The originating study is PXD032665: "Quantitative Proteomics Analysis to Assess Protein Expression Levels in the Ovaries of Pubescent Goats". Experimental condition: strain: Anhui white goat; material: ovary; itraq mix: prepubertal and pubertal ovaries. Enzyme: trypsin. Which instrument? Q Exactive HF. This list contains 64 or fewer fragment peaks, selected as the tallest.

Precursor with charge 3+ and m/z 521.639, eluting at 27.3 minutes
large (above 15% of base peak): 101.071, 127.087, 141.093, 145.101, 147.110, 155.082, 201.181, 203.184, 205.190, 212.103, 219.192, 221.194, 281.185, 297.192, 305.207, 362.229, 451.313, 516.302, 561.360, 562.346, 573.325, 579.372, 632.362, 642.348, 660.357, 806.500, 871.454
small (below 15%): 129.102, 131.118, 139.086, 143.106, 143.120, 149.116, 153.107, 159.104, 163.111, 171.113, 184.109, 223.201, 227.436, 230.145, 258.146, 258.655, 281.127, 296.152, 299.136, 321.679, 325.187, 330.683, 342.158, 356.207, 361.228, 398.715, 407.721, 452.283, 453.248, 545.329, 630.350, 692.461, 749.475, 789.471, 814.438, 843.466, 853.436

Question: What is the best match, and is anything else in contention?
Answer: [iTRAQ8plex]-GPGGSPGGLQK[iTRAQ8plex]
Match confidence: near certain, 99%

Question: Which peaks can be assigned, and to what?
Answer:
101.071  imm(Q)
127.087  internal PG-CO
155.082  internal PG
171.113  internal GL
212.103  internal PGG
325.187  internal PGGL
362.229  b1
451.313  y1
452.283  y6 2+
516.302  b3
545.329  a4
561.360  y2-H2O
562.346  y2-NH3
573.325  b4
579.372  y2
632.362  a5
642.348  b5-H2O
660.357  b5
692.461  y3
749.475  y4
789.471  y5-NH3
806.500  y5
814.438  b7
853.436  b8-H2O
871.454  b8

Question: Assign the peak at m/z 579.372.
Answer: The identity of the m/z 579.372 peak is y2: the last 2 residues (QK), charge 1+.